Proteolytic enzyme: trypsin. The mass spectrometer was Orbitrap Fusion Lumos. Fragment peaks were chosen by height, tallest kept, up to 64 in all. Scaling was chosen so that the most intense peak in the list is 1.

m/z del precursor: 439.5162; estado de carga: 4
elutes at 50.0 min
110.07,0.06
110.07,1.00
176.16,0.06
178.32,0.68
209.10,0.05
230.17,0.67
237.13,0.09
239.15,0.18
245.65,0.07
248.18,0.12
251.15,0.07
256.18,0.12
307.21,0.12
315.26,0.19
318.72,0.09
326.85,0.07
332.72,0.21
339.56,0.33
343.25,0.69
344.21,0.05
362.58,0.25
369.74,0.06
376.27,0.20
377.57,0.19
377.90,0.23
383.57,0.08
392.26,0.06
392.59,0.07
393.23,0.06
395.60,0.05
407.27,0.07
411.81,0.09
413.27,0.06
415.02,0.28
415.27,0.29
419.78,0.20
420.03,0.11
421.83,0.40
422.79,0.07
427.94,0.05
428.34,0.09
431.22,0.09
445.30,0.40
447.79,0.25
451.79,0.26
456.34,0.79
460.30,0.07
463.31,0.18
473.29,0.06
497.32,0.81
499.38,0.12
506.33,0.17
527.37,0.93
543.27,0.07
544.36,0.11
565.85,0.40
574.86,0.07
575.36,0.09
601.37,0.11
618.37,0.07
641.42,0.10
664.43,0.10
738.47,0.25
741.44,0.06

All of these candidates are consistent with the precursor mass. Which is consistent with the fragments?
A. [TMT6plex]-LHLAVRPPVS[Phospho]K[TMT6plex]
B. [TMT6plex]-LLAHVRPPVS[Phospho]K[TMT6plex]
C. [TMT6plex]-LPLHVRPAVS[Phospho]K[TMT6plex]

B, namely [TMT6plex]-LLAHVRPPVS[Phospho]K[TMT6plex].

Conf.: secure
Matched peaks:
| m/z | ion |
|---|---|
| 110.07 | immonium H |
| 209.10 | AH internal |
| 230.17 | intact tag |
| 237.13 | HV internal |
| 256.18 | VR internal |
| 307.21 | b6^3 |
| 315.26 | a1 |
| 332.72 | b4^2 |
| 339.56 | b7^3 |
| 343.25 | b1 |
| 369.74 | y5-H3PO4^2 |
| 376.27 | y1 |
| 393.23 | HVR internal |
| 415.02 | precursor-H3PO4^4 |
| 415.27 | precursor-H3PO4^4 isotope |
| 428.34 | a2 |
| 445.30 | y2-H3PO4 |
| 447.79 | y6-H3PO4^2 |
| 451.79 | b6-NH3^2 |
| 456.34 | b2 |
| 460.30 | b6^2 |
| 497.32 | y7-H3PO4^2 |
| 499.38 | a3 |
| 527.37 | b3 |
| 543.27 | y2 |
| 544.36 | y3-H3PO4 |
| 565.85 | y8-H3PO4^2 |
| 601.37 | y9-H3PO4^2 |
| 641.42 | y4-H3PO4 |
| 664.43 | b4 |
| 738.47 | y5-H3PO4 |